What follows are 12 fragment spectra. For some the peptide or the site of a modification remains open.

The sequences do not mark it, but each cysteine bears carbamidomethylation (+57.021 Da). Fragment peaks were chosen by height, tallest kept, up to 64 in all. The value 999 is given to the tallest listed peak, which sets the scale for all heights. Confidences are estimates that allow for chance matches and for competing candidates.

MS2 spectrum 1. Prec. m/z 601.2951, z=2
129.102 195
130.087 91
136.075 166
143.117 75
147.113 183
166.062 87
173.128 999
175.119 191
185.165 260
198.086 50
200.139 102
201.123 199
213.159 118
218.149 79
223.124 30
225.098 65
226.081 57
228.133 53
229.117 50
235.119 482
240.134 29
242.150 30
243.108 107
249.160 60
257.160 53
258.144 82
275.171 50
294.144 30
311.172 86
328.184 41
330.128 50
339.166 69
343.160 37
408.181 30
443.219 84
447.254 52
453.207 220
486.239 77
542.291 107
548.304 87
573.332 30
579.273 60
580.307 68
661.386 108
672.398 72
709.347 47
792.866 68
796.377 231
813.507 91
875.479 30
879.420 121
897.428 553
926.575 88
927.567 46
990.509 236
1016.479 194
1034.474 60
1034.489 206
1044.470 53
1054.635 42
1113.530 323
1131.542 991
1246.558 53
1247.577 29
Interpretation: no confident match

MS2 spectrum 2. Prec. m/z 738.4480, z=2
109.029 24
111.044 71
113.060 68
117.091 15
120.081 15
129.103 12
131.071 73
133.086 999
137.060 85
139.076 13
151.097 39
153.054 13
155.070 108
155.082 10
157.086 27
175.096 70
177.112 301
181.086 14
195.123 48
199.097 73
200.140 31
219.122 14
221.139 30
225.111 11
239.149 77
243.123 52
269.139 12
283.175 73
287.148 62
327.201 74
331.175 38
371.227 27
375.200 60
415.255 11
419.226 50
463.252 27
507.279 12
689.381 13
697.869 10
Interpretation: none found

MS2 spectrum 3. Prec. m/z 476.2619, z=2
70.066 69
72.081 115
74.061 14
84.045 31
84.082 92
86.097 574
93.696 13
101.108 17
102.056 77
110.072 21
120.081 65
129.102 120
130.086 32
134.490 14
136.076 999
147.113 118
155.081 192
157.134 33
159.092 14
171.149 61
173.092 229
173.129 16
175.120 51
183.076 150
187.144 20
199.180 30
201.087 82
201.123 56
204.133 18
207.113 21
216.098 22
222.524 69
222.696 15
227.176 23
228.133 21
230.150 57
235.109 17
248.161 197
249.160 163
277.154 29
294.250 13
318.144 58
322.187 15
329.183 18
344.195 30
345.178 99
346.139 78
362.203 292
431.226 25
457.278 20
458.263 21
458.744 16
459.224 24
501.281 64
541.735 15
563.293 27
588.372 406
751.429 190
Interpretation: EAYLLNTK
Probability: 90%
Fragment matches: 136.076: immonium Y, 86.097: immonium L/I, 588.372: y5, 362.203: y3, 173.092: a2, 248.161: y2, 751.429: y6, 249.160: internal YL-CO, 183.076: b2-H2O, 129.102: y1-H2O, 147.113: y1, 345.178: y3-NH3, 84.082: immonium K-NH3, 201.087: b2, 346.139: b3-H2O, 102.056: a1, 230.150: y2-H2O, 130.086: y1-NH3, 84.045: immonium E-H2O, 199.180: internal LL-CO, 344.195: y3-H2O, 277.154: internal YL, 459.224: b4-H2O, 227.176: internal LL, 216.098: internal NT, 207.113: internal AY-CO, 228.133: internal LN, 458.263: y4-NH3, 457.278: y4-H2O, 329.183: internal LNT, 101.108: immonium K, 235.109: internal AY, 74.061: immonium T

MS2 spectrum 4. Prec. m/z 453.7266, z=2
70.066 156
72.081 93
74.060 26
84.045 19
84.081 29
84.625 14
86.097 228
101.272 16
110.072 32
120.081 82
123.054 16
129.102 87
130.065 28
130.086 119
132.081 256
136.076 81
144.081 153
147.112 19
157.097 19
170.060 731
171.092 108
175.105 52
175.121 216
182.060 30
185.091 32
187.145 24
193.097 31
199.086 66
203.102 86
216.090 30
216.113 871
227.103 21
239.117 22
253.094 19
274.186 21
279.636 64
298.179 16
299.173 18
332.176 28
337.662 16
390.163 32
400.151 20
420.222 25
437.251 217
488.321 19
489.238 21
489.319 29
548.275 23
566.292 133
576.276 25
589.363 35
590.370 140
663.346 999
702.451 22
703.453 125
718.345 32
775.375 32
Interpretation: unidentified

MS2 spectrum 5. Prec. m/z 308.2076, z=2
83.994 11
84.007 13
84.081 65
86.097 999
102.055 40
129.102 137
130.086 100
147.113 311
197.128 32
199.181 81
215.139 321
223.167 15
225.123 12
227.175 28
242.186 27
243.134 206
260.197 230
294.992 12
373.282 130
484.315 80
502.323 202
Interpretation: not identified

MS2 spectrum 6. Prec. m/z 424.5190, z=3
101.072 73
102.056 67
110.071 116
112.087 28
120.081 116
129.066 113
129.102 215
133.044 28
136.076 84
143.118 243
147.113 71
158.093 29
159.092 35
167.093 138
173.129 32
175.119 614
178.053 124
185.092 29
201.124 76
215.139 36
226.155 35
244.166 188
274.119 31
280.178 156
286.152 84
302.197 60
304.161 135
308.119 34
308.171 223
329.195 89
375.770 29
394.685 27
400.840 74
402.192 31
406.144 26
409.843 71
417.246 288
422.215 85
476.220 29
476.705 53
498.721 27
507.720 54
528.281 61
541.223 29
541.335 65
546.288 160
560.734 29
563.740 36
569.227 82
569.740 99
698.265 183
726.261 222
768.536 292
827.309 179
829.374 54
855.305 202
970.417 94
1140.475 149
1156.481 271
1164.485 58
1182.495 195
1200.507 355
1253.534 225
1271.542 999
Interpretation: ESQHDEELER
Probability: 40%
Other possibilities: another sequence or form (60%)
Fragment matches: 1271.542: parent, 175.119: y1, 417.246: y3, 726.261: b6, 855.305: b7, 546.288: y4, 304.161: y2, 110.071: immonium H, 286.152: y2-H2O, 101.072: immonium Q, 102.056: a1, 528.281: y4-H2O, 158.093: y1-NH3, 112.087: immonium R-NH3

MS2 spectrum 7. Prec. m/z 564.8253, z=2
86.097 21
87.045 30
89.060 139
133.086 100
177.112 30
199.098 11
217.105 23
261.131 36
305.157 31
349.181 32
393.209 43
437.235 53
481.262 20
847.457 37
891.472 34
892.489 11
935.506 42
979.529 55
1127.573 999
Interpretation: none found

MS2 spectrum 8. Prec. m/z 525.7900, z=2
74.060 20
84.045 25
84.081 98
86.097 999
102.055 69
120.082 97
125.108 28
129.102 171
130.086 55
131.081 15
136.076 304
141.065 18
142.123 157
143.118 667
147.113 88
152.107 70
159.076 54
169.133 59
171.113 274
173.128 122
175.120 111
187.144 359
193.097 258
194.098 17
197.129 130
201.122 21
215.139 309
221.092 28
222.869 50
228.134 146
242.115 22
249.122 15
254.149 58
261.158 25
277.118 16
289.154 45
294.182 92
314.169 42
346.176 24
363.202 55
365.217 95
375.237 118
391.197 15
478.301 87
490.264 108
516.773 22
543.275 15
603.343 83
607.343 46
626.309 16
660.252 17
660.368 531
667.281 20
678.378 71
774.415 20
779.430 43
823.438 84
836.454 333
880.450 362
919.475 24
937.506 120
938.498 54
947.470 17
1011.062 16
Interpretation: no reliable match

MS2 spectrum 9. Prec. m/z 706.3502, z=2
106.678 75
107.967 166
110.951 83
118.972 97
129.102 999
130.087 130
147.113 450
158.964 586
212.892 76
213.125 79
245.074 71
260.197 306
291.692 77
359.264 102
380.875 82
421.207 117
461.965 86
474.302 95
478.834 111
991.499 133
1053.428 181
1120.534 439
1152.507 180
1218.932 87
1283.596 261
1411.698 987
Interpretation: KYESEATEDVIK
Probability: 99%
Fragment matches: 129.102: y1-H2O, 1411.698: parent, 147.113: y1, 1120.534: y10, 260.197: y2, 1283.596: y11, 1053.428: b9, 1152.507: b10, 991.499: y9, 130.087: y1-NH3, 421.207: b3, 359.264: y3

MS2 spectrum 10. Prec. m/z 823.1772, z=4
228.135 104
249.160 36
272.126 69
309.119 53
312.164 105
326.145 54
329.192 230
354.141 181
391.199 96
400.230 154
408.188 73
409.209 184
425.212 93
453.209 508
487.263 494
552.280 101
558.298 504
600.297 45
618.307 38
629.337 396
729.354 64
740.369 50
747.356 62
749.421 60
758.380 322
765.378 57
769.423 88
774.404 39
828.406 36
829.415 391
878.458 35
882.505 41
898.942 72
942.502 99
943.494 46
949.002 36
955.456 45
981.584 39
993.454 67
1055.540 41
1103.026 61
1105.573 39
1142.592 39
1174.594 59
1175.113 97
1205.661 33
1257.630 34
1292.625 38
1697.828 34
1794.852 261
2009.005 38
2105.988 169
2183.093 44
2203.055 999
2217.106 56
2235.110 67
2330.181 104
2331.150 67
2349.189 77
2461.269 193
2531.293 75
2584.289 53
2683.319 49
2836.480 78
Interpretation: [Gln->pyro-Glu]-QGANVVVNHLGLEKDQPHLDSLIAEAASAPGR
Probability: 90%
Fragment matches: 453.209: b5, 558.298: y6, 487.263: y5, 629.337: y7, 829.415: y9, 758.380: y8, 329.192: y3, 2461.269: b23, 354.141: b4, 400.230: y4, 312.164: y3-NH3, 2330.181: b22-H2O, 552.280: b6, 942.502: y10, 425.212: a5, 272.126: internal AEA, 2235.110: b21, 2331.150: b22-NH3, 1174.594: b22++, 765.378: b8, 2217.106: b21-H2O, 326.145: a4, 740.369: y8-H2O, 1055.540: b11-NH3, 1257.630: y13

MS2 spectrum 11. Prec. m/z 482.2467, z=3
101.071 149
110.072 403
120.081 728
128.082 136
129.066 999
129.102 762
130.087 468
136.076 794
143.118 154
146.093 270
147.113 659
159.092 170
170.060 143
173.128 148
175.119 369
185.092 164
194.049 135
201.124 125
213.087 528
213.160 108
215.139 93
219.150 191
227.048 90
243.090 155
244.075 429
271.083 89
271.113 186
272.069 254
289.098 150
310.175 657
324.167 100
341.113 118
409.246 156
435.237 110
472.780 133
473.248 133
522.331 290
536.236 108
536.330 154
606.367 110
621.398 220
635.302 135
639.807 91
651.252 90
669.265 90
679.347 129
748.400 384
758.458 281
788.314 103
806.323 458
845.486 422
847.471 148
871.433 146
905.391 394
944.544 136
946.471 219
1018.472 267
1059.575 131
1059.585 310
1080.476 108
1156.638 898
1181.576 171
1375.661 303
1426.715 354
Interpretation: QCPDVSHVLVYK
Probability: 99%
Fragment matches: 1156.638: y10, 136.076: immonium Y, 129.102: y1-H2O, 147.113: y1, 310.175: y2, 213.087: internal PD, 130.087: y1-NH3, 806.323: b7-H2O, 845.486: y7, 110.072: immonium H, 905.391: b8-H2O, 1059.585: y9, 522.331: y4, 758.458: y6, 1018.472: b9-H2O, 272.069: b2-NH3, 621.398: y5, 185.092: internal PD-CO, 409.246: y3, 289.098: b2, 101.071: a1, 472.780: y8++, 213.160: internal VL, 324.167: internal VSH, 669.265: b6-H2O, 271.083: b2-H2O

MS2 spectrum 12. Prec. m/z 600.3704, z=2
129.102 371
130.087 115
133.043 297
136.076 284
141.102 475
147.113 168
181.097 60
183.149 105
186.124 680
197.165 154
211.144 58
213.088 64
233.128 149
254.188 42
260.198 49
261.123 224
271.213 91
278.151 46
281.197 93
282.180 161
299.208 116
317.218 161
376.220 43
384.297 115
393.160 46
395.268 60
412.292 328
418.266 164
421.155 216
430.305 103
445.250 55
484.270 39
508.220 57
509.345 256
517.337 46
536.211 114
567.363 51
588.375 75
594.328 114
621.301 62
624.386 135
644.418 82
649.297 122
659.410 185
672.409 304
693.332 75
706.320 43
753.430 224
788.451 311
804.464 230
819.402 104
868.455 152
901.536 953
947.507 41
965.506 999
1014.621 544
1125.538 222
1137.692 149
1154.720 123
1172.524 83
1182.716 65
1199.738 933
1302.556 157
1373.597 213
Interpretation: DLLAKAASLGIK
Probability: 90%
Fragment matches: 1199.738: parent, 129.102: y1-H2O, 412.292: y4-H2O, 659.410: y7, 147.113: y1, 317.218: y3, 299.208: y3-H2O, 130.087: y1-NH3, 430.305: y4, 588.375: y6, 260.198: y2, 517.337: y5

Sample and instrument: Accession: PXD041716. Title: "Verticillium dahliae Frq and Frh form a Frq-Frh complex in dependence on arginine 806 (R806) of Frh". In terms of species, the sample is from Verticillium dahliae JR2. Enzymatic digestion was performed using trypsin. The mass spectrometer used for acquisition was Q Exactive HF. Peaks come from MaxQuant's processed lists, in which most multiply charged fragments are given as 1+.